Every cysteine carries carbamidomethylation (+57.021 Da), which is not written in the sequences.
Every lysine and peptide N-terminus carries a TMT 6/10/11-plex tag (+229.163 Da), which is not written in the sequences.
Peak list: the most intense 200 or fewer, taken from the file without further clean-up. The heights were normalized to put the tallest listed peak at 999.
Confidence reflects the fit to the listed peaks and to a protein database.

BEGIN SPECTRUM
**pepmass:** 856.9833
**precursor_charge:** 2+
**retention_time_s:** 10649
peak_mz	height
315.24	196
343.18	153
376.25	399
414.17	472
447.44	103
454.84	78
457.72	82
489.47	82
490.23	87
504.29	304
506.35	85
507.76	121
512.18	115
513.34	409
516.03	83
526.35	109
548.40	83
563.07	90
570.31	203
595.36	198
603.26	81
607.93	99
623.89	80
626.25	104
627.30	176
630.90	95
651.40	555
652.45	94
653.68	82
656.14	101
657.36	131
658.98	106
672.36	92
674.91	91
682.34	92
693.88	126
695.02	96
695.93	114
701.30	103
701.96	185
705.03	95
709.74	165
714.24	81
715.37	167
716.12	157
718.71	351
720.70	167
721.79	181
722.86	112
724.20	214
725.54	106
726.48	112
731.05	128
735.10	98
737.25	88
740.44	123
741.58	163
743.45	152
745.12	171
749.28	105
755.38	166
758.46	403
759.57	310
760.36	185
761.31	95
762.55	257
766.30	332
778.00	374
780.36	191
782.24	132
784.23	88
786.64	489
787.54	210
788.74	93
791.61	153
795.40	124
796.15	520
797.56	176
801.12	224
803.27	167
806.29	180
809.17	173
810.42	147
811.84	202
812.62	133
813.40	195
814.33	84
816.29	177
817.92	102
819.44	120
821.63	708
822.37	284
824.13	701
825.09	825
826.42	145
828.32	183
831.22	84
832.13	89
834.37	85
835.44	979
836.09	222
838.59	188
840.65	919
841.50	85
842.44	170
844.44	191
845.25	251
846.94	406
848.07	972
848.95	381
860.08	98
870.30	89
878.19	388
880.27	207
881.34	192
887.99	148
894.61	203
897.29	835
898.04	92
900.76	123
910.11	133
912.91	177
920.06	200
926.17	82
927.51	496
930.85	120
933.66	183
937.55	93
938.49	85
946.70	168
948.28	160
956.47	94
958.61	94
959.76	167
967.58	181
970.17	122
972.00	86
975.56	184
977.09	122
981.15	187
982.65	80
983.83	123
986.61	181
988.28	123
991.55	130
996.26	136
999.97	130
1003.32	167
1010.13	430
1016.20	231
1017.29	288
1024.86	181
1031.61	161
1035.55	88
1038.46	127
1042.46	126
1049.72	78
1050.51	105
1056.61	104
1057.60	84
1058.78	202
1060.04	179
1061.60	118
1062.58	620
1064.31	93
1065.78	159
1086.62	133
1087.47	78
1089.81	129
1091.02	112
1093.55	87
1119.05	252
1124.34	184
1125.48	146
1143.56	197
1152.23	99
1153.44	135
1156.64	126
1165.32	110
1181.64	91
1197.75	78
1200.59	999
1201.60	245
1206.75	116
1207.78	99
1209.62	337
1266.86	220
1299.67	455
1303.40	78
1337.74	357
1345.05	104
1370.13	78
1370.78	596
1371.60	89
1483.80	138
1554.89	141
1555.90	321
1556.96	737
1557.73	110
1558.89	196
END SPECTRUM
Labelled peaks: 376.25 [y1] | 504.29 [y3] | 651.40 [y4] | 780.36 [y5] | 927.51 [y6] | 1056.61 [y7] | 1143.56 [y8] | 1200.59 [y9] | 1299.67 [y10] | 1370.78 [y11] | 343.18 [b1] | 414.17 [b2] | 513.34 [b3] | 570.31 [b4] | 657.36 [b5] | 1062.58 [b8] | 1209.62 [b9] | 1337.74 [b11] | 315.24 [a1] | 848.07 [precursor-H2O 2+] | 652.45 [y4 13C] | 1057.60 [y7 13C] | 1201.60 [y9 13C] | 1371.60 [y11 13C]
Candidate: LAVGSEFEFGAK 0.99
PTMs: only the fixed ones
Chemical formula: C74[13C]8H127N15[15N]2O22
Calculated monoisotopic mass: 1711.9551 Da
Precursor mass error: -1.8 ppm
Matched intensity: 21%
Backbone bonds with an ion: 10 of 11
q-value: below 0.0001

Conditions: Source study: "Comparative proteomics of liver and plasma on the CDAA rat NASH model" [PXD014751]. organism=Rattus norvegicus. Conditions of this sample: strain: Han Wistar (RjHan:WI); time: 12 weeks on diet; diet: CDAA and CSAA animals mixed in one TMT plex. Enzymatic digestion was performed using trypsin. Instrument used: Orbitrap Fusion Lumos. Fragmentation used: CID. MS2 resolution: low (0.5 m/z tolerance).